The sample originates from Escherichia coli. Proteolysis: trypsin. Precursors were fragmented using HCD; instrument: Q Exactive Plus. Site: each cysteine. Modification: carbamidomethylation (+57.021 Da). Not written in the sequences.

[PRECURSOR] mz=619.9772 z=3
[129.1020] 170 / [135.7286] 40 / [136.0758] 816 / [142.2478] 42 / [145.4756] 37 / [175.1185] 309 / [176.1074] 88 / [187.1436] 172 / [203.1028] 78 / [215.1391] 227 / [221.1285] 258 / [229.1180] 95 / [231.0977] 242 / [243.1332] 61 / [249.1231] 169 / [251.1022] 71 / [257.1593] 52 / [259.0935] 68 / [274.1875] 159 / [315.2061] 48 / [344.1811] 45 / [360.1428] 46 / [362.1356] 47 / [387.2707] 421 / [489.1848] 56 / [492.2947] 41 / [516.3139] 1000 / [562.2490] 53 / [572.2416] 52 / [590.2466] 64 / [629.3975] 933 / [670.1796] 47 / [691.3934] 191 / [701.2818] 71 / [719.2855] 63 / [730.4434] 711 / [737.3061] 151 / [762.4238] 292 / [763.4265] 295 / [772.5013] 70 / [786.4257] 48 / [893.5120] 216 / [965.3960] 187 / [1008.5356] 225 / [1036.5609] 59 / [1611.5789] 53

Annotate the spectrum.
175.1185 y1 +R; 274.1875 y2 +V; 387.2707 y3 +L; 516.3139 y4 +E; 629.3975 y5 +I; 315.2061 y5^2; 730.4434 y6 +T; 893.5120 y7 +Y; 1008.5356 y8 +D; 249.1231 b2 +FT; 737.3061 b6; 257.1593 y2-17; 590.2466 b5-18; 719.2855 b6-18; 221.1285 a2; 187.1436 internal TI-28; 203.1028 internal TT; 215.1391 internal TI; 229.1180 internal ID; 231.0977 internal TE; 243.1332 internal EI; 259.0935 internal EE; 344.1811 internal TIE; 360.1428 internal TEE; 489.1848 internal TEEE; 136.0758 imm Y

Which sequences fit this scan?
FTTEEEIDYTIELVR [near certain, 99%]

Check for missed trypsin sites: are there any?
No.

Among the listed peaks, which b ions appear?
b2 and b6.

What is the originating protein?
Cysteine desulfurase IscS (iscS, P0A6B9), residues 360 to 374.

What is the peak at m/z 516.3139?
The ion observed at m/z 516.3139 is y4. It represents the last 4 residues (ELVR), charge 1+.